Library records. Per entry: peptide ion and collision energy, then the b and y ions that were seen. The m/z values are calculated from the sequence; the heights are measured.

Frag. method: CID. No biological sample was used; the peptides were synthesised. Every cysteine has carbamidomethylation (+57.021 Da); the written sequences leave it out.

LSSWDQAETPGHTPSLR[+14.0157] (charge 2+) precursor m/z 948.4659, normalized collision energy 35
[302.22,1] [y2]
[389.25,2] [y3]
[486.30,21] [y4]
[490.27,1] [y9(2+)]
[554.79,2] [y10(2+)]
[587.35,18] [y5]
[589.26,4] [b5]
[654.34,6] [y12(2+)]
[711.85,4] [y13(2+)]
[717.32,1] [b6]
[724.41,3] [y6]
[781.43,5] [y7]
[788.36,4] [b7]
[797.86,1] [b15(2+)]
[804.89,8] [y14(2+)]
[848.41,14] [y15(2+)]
[854.40,2] [b16(2+)]
[878.48,100] [y8]
[891.92,2] [y16(2+)]
[917.40,9] [b8]
[979.53,38] [y9]
[1018.45,10] [b9]
[1108.57,21] [y10]
[1115.50,1] [b10]
[1172.52,2] [b11]
[1179.61,17] [y11]
[1307.67,10] [y12]
[1309.58,15] [b12]
[1410.63,21] [b13]
[1422.70,5] [y13]
[1707.80,5] [b16]

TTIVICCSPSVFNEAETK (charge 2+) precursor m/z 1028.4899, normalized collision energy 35
[316.19,1] [b3]
[377.20,5] [y3]
[415.26,11] [b4]
[448.24,9] [y4]
[512.75,3] [y9(2+)]
[528.34,12] [b5]
[561.28,2] [y10(2+)]
[577.28,5] [y5]
[684.81,4] [y12(2+)]
[688.37,5] [b6]
[691.33,18] [y6]
[764.82,6] [y13(2+)]
[821.37,15] [y14(2+)]
[838.39,66] [y7]
[848.40,11] [b7]
[870.90,23] [y15(2+)]
[927.44,15] [y16(2+)]
[935.43,19] [b8]
[937.46,12] [y8]
[977.97,2] [y17(2+)]
[1119.52,4] [b10]
[1121.55,100] [y10]
[1208.58,50] [y11]
[1218.59,20] [b11]
[1365.65,10] [b12]
[1368.61,38] [y12]
[1479.70,3] [b13]
[1528.64,76] [y13]
[1608.74,10] [b14]
[1641.72,36] [y14]
[1679.78,10] [b15]
[1740.79,4] [y15]
[1808.82,13] [b16]
[1909.87,3] [b17]

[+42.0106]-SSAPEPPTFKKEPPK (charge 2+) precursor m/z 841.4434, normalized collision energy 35
[244.17,2] [y2]
[288.12,2] [b3]
[341.22,27] [y3]
[385.17,2] [b4]
[470.26,2] [y4]
[487.79,1] [y8(2+)]
[536.31,4] [y9(2+)]
[584.84,100] [y10(2+)]
[598.36,3] [y5]
[671.34,1] [b12(2+)]
[697.89,45] [y12(2+)]
[719.86,3] [b13(2+)]
[726.45,4] [y6]
[733.41,5] [y13(2+)]
[768.39,3] [b14(2+)]
[809.37,10] [b8]
[873.52,2] [y7]
[956.44,1] [b9]
[974.57,2] [y8]
[1071.62,8] [y9]
[1168.67,46] [y10]
[1212.63,7] [b11]
[1297.72,4] [y11]
[1341.67,44] [b12]
[1394.77,20] [y12]
[1438.72,1] [b13]

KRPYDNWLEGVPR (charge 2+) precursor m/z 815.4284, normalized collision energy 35
[272.17,5] [y2]
[285.20,14] [b2]
[371.24,5] [y3]
[382.26,3] [b3]
[428.26,36] [y4]
[485.76,4] [y8(2+)]
[537.28,5] [b8(2+)]
[543.27,3] [y9(2+)]
[545.32,4] [b4]
[557.30,8] [y5]
[601.80,4] [b9(2+)]
[624.80,3] [y10(2+)]
[630.31,4] [b10(2+)]
[660.35,89] [b5]
[670.39,5] [y6]
[673.33,3] [y11(2+)]
[679.85,4] [b11(2+)]
[728.37,7] [b12(2+)]
[751.38,62] [y12(2+)]
[774.39,10] [b6]
[856.47,8] [y7]
[970.51,100] [y8]
[1073.55,4] [b8]
[1085.54,8] [y9]
[1202.60,38] [b9]
[1259.62,1] [b10]
[1345.65,78] [y11]
[1358.69,15] [b11]

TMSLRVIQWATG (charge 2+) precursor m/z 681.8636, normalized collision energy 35
[248.12,2] [y3]
[434.20,10] [y4]
[465.27,2] [b8(2+)]
[522.30,1] [y9(2+)]
[558.31,18] [b9(2+)]
[562.26,13] [y5]
[589.31,5] [b5]
[593.82,79] [b10(2+)]
[644.35,100] [b11(2+)]
[688.38,2] [b6]
[774.41,1] [y7]
[801.47,25] [b7]
[929.52,32] [b8]
[930.52,15] [y8]
[1115.60,16] [b9]
[1130.63,3] [y10]
[1186.64,14] [b10]